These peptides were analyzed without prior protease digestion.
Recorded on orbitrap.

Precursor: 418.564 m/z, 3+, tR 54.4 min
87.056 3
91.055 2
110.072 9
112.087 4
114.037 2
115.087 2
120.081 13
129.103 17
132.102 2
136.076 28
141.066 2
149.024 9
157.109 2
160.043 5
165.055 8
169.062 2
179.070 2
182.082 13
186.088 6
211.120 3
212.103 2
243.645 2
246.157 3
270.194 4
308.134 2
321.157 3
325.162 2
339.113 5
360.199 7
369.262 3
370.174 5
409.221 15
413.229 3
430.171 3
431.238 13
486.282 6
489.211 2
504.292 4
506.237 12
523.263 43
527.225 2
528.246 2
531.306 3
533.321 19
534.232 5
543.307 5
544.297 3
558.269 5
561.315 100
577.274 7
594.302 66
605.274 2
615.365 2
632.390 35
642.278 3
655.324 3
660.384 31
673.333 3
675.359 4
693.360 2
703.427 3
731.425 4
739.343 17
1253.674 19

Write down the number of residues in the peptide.
A total of 11 residues.

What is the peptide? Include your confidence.
* RLFSGVANARY (prob. 99%)

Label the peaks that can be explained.
  87.056 immonium N
  112.087 immonium R-NH3
  120.081 immonium F
  136.076 immonium Y
  182.082 y1
  186.088 int(AN)
  243.645 b4-H2O^2
  270.194 b2
  321.157 y2-NH3
  409.221 y3
  413.229 int(ANAR)
  486.282 b4-H2O
  504.292 b4
  506.237 y4-NH3
  523.263 y4
  533.321 a5
  543.307 b5-H2O
  561.315 b5
  577.274 y5-NH3
  594.302 y5
  632.390 a6
  660.384 b6
  703.427 a7
  731.425 b7
  1253.674 precursor

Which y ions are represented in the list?
y1, y3, y4 and y5.

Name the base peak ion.
The ion b5 accounts for m/z 561.315: the first 5 residues (RLFSG), charge 1+.